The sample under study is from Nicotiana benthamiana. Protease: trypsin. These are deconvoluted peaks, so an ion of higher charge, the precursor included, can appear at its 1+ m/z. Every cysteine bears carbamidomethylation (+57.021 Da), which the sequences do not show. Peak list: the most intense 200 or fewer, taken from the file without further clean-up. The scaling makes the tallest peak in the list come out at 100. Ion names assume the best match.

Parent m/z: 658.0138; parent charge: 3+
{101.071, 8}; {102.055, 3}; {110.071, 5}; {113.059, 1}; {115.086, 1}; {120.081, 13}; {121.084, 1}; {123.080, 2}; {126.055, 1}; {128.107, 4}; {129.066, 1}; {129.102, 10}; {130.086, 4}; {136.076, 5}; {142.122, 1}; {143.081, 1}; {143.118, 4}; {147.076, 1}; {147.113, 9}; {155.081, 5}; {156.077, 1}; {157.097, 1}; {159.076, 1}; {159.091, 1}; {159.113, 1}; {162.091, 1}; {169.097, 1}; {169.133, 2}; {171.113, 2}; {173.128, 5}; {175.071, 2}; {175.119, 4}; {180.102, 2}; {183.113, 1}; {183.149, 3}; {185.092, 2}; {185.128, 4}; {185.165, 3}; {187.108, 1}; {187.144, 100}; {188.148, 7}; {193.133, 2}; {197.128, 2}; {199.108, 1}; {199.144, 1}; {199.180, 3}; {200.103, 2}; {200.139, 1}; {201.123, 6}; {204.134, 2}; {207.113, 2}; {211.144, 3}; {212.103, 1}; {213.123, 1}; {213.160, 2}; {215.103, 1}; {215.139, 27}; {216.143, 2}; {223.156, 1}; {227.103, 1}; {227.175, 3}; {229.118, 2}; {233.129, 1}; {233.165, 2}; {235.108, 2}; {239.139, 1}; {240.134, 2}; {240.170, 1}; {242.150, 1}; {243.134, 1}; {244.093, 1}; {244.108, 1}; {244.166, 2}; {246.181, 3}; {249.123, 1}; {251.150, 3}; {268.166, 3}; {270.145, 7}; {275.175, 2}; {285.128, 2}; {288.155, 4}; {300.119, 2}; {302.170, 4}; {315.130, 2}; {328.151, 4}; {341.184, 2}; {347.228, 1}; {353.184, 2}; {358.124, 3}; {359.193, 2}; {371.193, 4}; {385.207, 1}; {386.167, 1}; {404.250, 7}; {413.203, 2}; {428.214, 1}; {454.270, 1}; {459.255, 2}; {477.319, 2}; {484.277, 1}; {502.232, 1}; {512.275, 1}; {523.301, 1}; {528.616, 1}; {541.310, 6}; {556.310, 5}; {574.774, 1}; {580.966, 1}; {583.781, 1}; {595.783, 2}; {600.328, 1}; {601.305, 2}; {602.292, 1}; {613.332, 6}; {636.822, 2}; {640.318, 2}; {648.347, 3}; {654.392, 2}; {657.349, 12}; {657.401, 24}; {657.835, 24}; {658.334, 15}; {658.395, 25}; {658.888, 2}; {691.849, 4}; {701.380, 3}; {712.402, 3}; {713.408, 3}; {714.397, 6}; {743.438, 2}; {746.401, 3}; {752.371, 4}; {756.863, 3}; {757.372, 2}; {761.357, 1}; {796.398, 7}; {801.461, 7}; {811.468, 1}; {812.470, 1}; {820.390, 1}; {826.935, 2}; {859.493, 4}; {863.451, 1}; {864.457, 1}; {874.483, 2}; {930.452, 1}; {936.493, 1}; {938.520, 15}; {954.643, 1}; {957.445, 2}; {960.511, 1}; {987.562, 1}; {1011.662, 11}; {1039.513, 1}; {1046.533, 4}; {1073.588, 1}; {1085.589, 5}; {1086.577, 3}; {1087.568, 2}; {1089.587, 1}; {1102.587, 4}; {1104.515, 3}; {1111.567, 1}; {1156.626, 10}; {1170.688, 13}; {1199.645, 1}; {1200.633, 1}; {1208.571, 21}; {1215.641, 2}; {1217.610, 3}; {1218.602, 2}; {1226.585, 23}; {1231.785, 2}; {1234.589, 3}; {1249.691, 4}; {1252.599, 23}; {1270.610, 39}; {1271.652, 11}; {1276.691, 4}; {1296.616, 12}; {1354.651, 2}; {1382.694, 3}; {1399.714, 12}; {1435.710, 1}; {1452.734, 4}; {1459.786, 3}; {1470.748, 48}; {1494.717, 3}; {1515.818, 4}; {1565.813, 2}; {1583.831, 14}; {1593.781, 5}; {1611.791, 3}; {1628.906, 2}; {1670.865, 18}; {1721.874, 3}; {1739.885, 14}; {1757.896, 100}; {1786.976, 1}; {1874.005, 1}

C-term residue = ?
K = lysine.

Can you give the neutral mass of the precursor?
From (m/z − 1.00728) × 3 we get 1971.020 Da.

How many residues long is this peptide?
18 amino acid residues.

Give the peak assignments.
147.11 is y1 +K, 246.18 is y2 +V, 347.23 is y3 +T, 404.25 is y4 +G, 541.31 is y5 +H, 654.39 is y6 +L, 801.46 is y7 +F, 938.52 is y8 +H, 1085.59 is y9 +F, 1156.63 is y10 +A, 1271.65 is y11 +D, 1399.71 is y12 +Q, 1470.75 is y13 +A, 1583.83 is y14 +I, 1670.87 is y15 +S, 1757.90 is y16 +S, 215.14 is b2 +TL, 302.17 is b3 +S, 701.38 is b7, 129.10 is y1-H2O, 130.09 is y1-NH3, 523.30 is y5-H2O, 1382.69 is y12-NH3, 691.85 is y12-NH3++, 1452.73 is y13-H2O, 1565.81 is y14-H2O, 826.94 is y15-H2O++, 1739.89 is y16-H2O, 197.13 is b2-H2O, 371.19 is b4-H2O, 484.28 is b5-H2O, 187.14 is a2, 147.08 is internal SS-CO, 159.08 is internal GT, 173.13 is internal LS-CO, 175.07 is internal SS, 183.11 is internal LS-H2O, 185.13 is internal IA, 200.10 is internal AQ, 201.12 is internal LS, 223.16 is internal LH-CO, 244.09 is internal QD, 251.15 is internal LH, 270.15 is internal LSS-H2O, 288.16 is internal LSS, 315.13 is internal AQD, 359.19 is internal SSIA, 386.17 is internal AQDA, 428.21 is internal IAQD, 101.07 is imm Q, 110.07 is imm H, 120.08 is imm F, 121.08 is imm F isotope, 188.15 is a2 isotope, 216.14 is b2 isotope

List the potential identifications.
1) TLSSIAQDAFHFLHGTVK	confident

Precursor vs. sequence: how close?
Referenced to the computed m/z of 658.0144, the error is -0.9 ppm.